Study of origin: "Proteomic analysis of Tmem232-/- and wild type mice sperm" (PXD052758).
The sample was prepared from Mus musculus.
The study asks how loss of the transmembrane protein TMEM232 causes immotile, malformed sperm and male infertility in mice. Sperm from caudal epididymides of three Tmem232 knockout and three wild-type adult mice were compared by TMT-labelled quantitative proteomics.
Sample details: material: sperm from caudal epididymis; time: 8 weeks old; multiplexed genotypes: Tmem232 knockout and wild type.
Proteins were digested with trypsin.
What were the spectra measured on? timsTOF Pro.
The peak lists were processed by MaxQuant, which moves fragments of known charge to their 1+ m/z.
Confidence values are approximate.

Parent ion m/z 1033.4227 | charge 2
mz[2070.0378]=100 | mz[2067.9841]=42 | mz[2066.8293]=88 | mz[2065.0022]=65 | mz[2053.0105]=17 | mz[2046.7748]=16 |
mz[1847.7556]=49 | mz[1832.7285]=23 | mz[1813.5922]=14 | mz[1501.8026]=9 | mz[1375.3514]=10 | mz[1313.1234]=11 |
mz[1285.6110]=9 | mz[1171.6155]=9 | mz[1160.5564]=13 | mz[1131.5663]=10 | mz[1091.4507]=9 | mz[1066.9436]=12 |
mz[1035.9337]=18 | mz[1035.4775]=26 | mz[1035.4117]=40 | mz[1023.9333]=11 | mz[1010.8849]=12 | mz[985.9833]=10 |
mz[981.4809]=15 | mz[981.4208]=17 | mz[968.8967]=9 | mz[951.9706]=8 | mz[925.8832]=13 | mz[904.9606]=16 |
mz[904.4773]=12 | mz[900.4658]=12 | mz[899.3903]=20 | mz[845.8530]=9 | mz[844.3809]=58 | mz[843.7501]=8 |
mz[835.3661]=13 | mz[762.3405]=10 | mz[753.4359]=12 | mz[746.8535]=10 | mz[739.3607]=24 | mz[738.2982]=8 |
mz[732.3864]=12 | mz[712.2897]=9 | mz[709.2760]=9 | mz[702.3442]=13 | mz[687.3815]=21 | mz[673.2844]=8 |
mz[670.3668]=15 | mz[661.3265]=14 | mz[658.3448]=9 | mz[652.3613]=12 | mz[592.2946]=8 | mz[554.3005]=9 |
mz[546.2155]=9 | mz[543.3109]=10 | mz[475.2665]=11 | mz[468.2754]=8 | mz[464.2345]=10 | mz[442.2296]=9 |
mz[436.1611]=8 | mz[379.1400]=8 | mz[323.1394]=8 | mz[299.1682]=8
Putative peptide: MSC(+57.02)PNDSDLFC(+57.02)FQSETK (fairly confident, 90%)
Modified residues: carbamidomethylation on C3 and carbamidomethylation on C11; Monoisotopic mass: 2064.8227 Da; Mass error: +3.9 ppm; Order taken from the database: M1-S2, C3-F10, S14-K17
Annotation:
m/z 464.23: y4
m/z 592.29: y5
m/z 739.36: y6
m/z 899.39: y7
m/z 1847.76: y15
m/z 835.37: y14-H2O++